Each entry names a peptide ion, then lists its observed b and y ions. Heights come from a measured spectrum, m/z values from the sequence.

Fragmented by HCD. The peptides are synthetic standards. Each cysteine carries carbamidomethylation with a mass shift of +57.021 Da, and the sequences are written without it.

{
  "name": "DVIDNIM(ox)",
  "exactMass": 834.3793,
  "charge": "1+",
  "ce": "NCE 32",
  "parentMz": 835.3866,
  "ms2": {"166.053": [93, "y1"], "215.103": [98, "b2"], "279.137": [100, "y2"], "328.187": [59, "b3"], "393.180": [10, "y3"], "443.214": [39, "b4"], "508.207": [7, "y4"], "557.257": [49, "b5"], "621.291": [9, "y5"], "670.341": [42, "b6"]}
}

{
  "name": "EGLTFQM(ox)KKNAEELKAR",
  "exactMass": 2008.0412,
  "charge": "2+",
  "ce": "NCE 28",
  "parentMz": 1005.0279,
  "ms2": {"175.119": [36, "y1"], "246.156": [27, "y2"], "374.251": [18, "y3"], "401.203": [9, "b4"], "487.335": [36, "y4"], "548.271": [9, "b5"], "616.378": [36, "y5"], "676.330": [9, "b6"], "731.396": [18, "y12++"], "745.420": [18, "y6"], "804.930": [45, "y13++"], "816.457": [27, "y7"], "855.454": [55, "y14++"], "911.996": [18, "y15++"], "930.500": [100, "y8"], "940.507": [45, "y16++"], "1058.595": [73, "y9"], "1079.555": [18, "b9"], "1186.690": [45, "y10"], "1333.726": [18, "y11"], "1461.784": [9, "y12"]}
}

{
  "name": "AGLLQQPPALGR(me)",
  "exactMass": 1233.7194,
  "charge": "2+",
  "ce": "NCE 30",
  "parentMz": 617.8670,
  "ms2": {"189.135": [2, "y1"], "242.150": [32, "b3"], "246.156": [3, "y2"], "312.695": [5, "y6++"], "355.234": [10, "b4"], "359.240": [1, "y3"], "430.277": [2, "y4"], "483.293": [8, "b5"], "527.330": [8, "y5"], "611.351": [6, "b6"], "624.383": [100, "y6"], "752.441": [25, "y7"], "880.500": [20, "y8"], "993.584": [4, "y9"]}
}

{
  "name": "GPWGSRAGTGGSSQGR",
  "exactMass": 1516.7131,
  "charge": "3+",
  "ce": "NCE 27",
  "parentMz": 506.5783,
  "ms2": {"155.081": [14, "b2"], "341.161": [5, "b3"], "398.182": [1, "b4"], "447.231": [2, "y4"], "517.260": [2, "y11++"], "534.263": [2, "y5"], "560.776": [11, "y12++"], "589.287": [93, "y13++"], "591.284": [3, "y6"], "648.306": [4, "y7"], "682.327": [100, "y14++"]}
}